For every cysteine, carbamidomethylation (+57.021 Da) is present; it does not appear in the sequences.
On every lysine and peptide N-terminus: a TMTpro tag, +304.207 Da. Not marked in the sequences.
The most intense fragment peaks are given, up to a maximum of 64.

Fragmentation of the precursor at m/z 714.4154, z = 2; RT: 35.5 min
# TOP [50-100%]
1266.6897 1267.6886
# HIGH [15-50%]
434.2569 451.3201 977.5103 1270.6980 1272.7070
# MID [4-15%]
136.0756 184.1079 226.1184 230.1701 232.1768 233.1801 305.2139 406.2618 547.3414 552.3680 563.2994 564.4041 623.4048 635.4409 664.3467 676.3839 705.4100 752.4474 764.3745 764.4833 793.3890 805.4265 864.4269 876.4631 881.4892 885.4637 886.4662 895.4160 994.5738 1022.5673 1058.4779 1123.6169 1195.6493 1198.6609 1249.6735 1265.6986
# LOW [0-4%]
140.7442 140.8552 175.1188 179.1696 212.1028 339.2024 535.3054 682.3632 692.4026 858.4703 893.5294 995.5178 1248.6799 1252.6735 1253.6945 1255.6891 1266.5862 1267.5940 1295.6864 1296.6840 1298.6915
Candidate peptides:
- EIEEATK	0.45
- ELEEATK	0.45
Precursor neutral mass: 1426.816 Da
Assigned peaks for the leading candidate: 451.3201 -> y1, 552.3680 -> y2, 623.4048 -> y3, 752.4474 -> y4, 881.4892 -> y5, 994.5738 -> y6, 434.2569 -> b1, 547.3414 -> b2, 676.3839 -> b3, 805.4265 -> b4, 876.4631 -> b5, 977.5103 -> b6, 406.2618 -> a1, 705.4100 -> p-H2O^2+, 305.2139 -> tag ion

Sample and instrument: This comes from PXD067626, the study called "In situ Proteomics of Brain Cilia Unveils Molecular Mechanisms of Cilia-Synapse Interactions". Sampled organism(s): Mus musculus. Sample details: extract: streptavidin-enriched biotinylated proteins; fraction: fraction 1. The digestion used trypsin. Fragmentation was carried out by HCD.